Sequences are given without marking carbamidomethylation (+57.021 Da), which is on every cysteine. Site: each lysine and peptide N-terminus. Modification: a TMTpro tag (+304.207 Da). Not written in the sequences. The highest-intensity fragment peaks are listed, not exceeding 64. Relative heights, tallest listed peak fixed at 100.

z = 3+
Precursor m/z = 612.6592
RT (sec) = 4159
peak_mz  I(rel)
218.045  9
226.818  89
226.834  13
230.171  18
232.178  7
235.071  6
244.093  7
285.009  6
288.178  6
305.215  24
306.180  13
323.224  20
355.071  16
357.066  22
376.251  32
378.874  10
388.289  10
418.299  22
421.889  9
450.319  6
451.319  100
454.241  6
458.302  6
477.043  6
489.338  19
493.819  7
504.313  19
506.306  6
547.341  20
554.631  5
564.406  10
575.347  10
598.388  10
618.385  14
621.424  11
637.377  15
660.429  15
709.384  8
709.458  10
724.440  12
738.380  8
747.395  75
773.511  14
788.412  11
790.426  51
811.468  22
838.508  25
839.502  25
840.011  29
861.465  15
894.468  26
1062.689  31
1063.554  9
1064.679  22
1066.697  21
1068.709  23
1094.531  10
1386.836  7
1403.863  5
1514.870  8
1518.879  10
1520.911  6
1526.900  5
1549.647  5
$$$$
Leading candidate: AQAGDFMSLCK
Match probability: 99%
Modified residues: only the fixed ones
Elemental formula: C67[13C]14H132N16[15N]4O23S2
Calculated monoisotopic mass: 1834.9567 Da
Precursor mass error: -0.5 ppm
Intensity explained: 31%
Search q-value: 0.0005
Annotation:
244.093 int AGD
305.215 whole tag
306.180 y2(2+)
376.251 b1
451.319 y1
504.313 b2
575.347 b3
724.440 y3
747.395 b5
811.468 y4
894.468 b6
1094.531 b8-18

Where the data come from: Cleavage enzyme: trypsin. The instrument was Orbitrap Fusion Lumos.